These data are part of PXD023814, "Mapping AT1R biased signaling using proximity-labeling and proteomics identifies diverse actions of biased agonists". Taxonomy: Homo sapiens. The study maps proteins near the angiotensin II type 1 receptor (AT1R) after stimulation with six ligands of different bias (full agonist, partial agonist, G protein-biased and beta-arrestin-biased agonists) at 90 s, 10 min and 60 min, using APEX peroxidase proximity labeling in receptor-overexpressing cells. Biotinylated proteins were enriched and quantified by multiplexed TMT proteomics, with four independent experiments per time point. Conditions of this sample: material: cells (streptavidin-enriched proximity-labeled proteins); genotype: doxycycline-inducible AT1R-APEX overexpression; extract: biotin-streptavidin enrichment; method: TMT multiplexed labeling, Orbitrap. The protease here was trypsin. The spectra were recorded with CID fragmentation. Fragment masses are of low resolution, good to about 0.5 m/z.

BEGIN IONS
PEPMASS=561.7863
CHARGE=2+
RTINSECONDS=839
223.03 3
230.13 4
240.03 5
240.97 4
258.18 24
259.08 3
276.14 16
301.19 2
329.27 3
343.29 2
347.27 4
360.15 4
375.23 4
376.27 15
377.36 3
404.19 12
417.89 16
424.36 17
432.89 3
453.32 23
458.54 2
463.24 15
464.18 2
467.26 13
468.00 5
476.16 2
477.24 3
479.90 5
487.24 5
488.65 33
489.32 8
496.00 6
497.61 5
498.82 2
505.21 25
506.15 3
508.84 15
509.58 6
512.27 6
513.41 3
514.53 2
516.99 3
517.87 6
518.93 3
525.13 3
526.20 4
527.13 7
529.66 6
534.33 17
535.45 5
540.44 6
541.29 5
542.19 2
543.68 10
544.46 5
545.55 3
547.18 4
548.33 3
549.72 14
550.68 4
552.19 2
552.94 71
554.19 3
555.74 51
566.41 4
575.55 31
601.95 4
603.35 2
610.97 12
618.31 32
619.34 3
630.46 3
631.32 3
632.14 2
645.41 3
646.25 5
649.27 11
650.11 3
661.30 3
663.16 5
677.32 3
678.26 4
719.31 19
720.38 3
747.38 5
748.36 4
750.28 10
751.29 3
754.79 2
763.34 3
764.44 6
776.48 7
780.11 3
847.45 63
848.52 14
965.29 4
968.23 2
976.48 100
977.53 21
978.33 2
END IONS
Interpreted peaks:
258.18 → y(2)-H2O
276.14 → y(2)
343.29 → b(1)
404.19 → y(4)
505.21 → y(5)
506.15 → y(5) 13C
552.94 → parent-H2O++
618.31 → b(4)
619.34 → b(4) 13C
719.31 → b(5)
720.38 → b(5) 13C
776.48 → b(6)
847.45 → b(7)
848.52 → b(7) 13C
976.48 → b(8)
977.53 → b(8) 13C
Assignment: (+229.16)-IGSMTGAEQ [confident, 99%]
Modifications: a TMT 6/10/11-plex tag on the N-terminus; Elemental formula: C43[13C]4H80N11[15N]O17S; Monoisotopic mass: 1121.5590 Da; Error: -0.8 ppm; Order not shown by the fragments: G2-M4